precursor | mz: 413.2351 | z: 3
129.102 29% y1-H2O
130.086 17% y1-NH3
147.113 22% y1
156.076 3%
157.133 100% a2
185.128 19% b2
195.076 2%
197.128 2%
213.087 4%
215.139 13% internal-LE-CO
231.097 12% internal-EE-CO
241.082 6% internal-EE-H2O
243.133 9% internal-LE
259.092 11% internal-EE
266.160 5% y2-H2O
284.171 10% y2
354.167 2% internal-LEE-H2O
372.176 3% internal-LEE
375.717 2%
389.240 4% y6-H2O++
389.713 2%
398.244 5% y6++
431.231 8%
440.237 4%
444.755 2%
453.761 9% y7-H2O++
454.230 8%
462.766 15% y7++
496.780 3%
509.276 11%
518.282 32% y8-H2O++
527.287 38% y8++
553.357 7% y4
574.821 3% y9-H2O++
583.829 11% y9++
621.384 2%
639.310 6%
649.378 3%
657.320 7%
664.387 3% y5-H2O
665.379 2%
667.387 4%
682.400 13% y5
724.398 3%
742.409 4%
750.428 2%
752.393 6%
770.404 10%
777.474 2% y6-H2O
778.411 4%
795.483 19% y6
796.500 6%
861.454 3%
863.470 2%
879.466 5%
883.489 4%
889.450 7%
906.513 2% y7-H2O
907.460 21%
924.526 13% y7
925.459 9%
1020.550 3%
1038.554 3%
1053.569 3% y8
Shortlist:
1. ALEELERLHK 0.99
PTMs: none | Elemental formula: C54H92N16O17 | Theoretical neutral mass: 1236.6826 Da | Precursor mass error: +0.7 ppm | Matched intensity: 72% | Species: Trichoplusia ni | Order not shown by the fragments: R7-L8

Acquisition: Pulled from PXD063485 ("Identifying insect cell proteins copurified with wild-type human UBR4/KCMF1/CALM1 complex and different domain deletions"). Sample species: Trichoplusia ni. The sample: strain: High Five cells; material: purified recombinant human UBR4/KCMF1/CALM1 complex with copurified insect proteins; extract: HisTrap affinity and size-exclusion purification. The sample was digested using trypsin. For these measurements the instrument was Orbitrap Exploris 480 and fragmentation was done by HCD.